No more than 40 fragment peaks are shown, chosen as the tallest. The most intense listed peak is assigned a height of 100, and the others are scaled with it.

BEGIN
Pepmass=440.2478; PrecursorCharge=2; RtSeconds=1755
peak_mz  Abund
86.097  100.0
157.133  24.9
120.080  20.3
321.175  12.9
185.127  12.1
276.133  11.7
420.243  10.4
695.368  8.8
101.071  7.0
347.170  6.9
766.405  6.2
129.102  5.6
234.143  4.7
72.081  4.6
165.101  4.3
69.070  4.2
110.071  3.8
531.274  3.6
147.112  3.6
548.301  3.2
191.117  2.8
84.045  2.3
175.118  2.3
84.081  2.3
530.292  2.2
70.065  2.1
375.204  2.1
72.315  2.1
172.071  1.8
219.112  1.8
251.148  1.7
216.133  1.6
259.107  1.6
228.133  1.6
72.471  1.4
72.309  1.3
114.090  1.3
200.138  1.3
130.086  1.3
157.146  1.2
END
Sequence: IAFQVSSK
P(correct): 99%
Modifications: none; Elemental formula: C40H66N10O12; Calculated mass: 878.4862 Da; Error: -5.8 ppm; Backbone bonds with an ion: 7 of 7; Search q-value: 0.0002; Observed mass: 878.481 Da; Residues the ladder does not order: none
Peak labels:
m/z 72.081: V immonium
m/z 84.045: Q-NH3 immonium
m/z 84.081: K-NH3 immonium
m/z 86.097: L/I immonium
m/z 101.071: Q immonium
m/z 120.080: F immonium
m/z 129.102: y1-H2O
m/z 130.086: y1-NH3
m/z 147.112: y1
m/z 157.133: a2
m/z 185.127: b2
m/z 191.117: internal AF-CO
m/z 200.138: internal QV-CO
m/z 216.133: y2-H2O
m/z 219.112: internal AF
m/z 228.133: internal QV
m/z 234.143: y2
m/z 276.133: internal FQ
m/z 321.175: y3
m/z 347.170: internal AFQ
m/z 420.243: y4
m/z 530.292: y5-H2O
m/z 531.274: y5-NH3
m/z 548.301: y5
m/z 695.368: y6
m/z 766.405: y7

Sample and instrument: The biological source of the sample is Nitrospira moscoviensis. Digestion enzyme: trypsin. The peptides were measured on Q Exactive.